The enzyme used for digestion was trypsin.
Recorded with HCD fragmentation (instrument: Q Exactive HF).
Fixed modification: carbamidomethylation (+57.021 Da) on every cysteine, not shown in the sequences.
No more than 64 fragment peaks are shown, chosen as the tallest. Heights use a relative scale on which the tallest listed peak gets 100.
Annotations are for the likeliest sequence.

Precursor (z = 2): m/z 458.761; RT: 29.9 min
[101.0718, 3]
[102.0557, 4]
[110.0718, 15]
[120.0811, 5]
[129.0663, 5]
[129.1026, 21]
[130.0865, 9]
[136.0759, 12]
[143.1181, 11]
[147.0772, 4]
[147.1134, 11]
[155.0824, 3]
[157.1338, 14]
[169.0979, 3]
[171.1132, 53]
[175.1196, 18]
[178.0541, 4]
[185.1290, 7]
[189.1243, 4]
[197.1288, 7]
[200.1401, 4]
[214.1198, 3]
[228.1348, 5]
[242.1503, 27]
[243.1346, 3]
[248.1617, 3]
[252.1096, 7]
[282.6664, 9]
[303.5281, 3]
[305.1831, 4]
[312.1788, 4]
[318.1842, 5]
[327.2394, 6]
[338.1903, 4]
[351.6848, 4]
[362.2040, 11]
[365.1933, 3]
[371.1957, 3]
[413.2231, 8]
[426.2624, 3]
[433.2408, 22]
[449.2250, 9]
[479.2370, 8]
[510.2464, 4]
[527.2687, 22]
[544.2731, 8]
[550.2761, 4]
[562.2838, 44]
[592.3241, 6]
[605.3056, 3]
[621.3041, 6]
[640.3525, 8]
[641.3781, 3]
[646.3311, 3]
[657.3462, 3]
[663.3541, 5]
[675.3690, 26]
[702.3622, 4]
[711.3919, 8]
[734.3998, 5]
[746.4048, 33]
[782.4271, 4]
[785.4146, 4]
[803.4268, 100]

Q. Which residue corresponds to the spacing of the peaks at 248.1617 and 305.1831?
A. The gap amounts to 57.0214; the matching residue is glycine (G) at residue mass 57.0215.

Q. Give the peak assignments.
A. 147.1134 -> y(1) +K, 248.1617 -> y(2) +T, 305.1831 -> y(3) +G, 362.2040 -> y(4) +G, 433.2408 -> y(5) +A, 562.2838 -> y(6) +E, 675.3690 -> y(7) +I, 338.1903 -> y(7)++, 746.4048 -> y(8) +A, 803.4268 -> y(9) +G, 171.1132 -> b(2) +IG, 242.1503 -> b(3) +A, 129.1026 -> y(1)-H2O, 130.0865 -> y(1)-NH3, 544.2731 -> y(6)-H2O, 365.1933 -> y(8)-NH3++, 785.4146 -> y(9)-H2O, 143.1181 -> a(2), 101.0718 -> internal GA-CO, 129.0663 -> internal GA, 157.1338 -> internal AI-CO, 185.1290 -> internal AI, 243.1346 -> internal IE, 371.1957 -> internal GAIE, 102.0557 -> imm. E

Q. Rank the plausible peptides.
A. IGAIEAGGTK
P(correct): 99%
Likely also present: INHNIAALNTHR, charge 3, m/z 458.59; its peaks: 175.1196 -> y(1), 228.1348 -> b(2), 312.1788 -> y(2), 413.2231 -> y(3), 479.2370 -> b(4), 527.2687 -> y(4), 592.3241 -> b(5), 640.3525 -> y(5), 663.3541 -> b(6), 711.3919 -> y(6), 734.3998 -> b(7), 782.4271 -> y(7)